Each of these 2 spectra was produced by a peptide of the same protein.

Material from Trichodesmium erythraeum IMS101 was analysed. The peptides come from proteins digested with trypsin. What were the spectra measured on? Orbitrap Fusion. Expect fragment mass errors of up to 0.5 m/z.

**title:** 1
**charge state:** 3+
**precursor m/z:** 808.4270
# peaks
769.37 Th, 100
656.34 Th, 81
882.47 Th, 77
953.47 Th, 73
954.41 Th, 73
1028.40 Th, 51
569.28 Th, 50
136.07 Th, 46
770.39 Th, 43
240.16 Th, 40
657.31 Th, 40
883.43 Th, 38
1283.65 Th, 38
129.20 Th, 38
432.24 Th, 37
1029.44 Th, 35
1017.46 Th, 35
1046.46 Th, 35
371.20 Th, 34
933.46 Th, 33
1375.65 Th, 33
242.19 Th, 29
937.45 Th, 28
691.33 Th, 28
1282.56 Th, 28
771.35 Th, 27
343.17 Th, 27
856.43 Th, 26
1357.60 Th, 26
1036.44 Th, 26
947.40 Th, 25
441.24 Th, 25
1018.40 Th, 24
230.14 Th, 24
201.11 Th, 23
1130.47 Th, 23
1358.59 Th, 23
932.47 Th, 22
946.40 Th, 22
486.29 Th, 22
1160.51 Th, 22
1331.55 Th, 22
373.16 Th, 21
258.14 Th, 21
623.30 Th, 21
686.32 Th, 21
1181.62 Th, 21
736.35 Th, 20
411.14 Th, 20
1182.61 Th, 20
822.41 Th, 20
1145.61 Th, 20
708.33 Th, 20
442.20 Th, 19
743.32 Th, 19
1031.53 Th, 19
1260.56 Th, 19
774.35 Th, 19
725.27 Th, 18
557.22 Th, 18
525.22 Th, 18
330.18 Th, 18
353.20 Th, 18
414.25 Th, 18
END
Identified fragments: {"432.24": "y4", "569.28": "y5 +H", "656.34": "y6 +S", "769.37": "y7 +L", "882.47": "y8 +I", "953.47": "y9 +A", "1181.62": "y11 +DI", "1282.56": "y12 +T", "258.14": "b2 +EK", "371.20": "b3 +L", "486.29": "b4 +D", "686.32": "b6 +EA", "743.32": "b7 +G", "856.43": "b8 +L", "1028.40": "b10 +GD", "1357.60": "b13 +ITD", "736.35": "b14(2+) +I", "414.25": "y4-H2O", "353.20": "b3-H2O", "725.27": "b7-H2O", "230.14": "a2", "343.17": "a3", "657.31": "y6 isotope", "770.39": "y7 isotope", "883.43": "y8 isotope", "1029.44": "b10 isotope", "1358.59": "b13 isotope"}
Leading candidate: EKLDEAGLGDITDIAILSHGEVK
Confidence in the match: 0.99

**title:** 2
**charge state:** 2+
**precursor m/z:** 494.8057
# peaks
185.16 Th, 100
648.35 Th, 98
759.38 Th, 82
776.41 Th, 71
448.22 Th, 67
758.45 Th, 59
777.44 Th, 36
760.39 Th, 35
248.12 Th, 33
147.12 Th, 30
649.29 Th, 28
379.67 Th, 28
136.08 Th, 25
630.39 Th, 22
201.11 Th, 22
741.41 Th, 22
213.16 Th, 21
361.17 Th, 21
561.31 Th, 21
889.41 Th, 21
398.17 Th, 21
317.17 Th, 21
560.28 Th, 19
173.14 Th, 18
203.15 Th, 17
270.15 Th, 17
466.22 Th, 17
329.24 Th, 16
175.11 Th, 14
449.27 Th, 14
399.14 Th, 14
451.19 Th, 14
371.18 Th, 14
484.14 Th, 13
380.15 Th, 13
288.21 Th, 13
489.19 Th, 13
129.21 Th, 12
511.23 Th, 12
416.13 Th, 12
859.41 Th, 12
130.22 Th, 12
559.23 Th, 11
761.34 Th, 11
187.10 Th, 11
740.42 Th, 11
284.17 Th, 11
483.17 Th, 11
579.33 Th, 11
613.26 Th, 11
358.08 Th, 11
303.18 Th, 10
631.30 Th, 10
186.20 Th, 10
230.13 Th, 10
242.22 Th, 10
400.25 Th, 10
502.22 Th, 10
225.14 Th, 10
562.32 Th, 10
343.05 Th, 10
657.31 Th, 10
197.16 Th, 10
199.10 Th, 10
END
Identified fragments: {"147.12": "y1 +K", "248.12": "y2 +T", "361.17": "y3 +L", "448.22": "y4 +S", "561.31": "y5 +L", "648.35": "y6 +S", "776.41": "y7 +Q", "889.41": "y8 +L", "213.16": "b2 +VL", "741.41": "b7", "230.13": "y2-H2O", "630.39": "y6-H2O", "759.38": "y7-NH3", "185.16": "a2", "449.27": "y4 isotope", "562.32": "y5 isotope", "649.29": "y6 isotope", "760.39": "y7-NH3 isotope", "777.44": "y7 isotope"}
Leading candidate: VLQSLSLTK
Confidence in the match: 0.99

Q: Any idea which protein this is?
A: Anthranilate phosphoribosyltransferase (trpD, Q112P2).

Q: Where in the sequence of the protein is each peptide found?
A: VLQSLSLTK (67-75), EKLDEAGLGDITDIAILSHGEVK (238-260).

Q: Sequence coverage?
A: Residue count: 32 covered of 356 total (9%).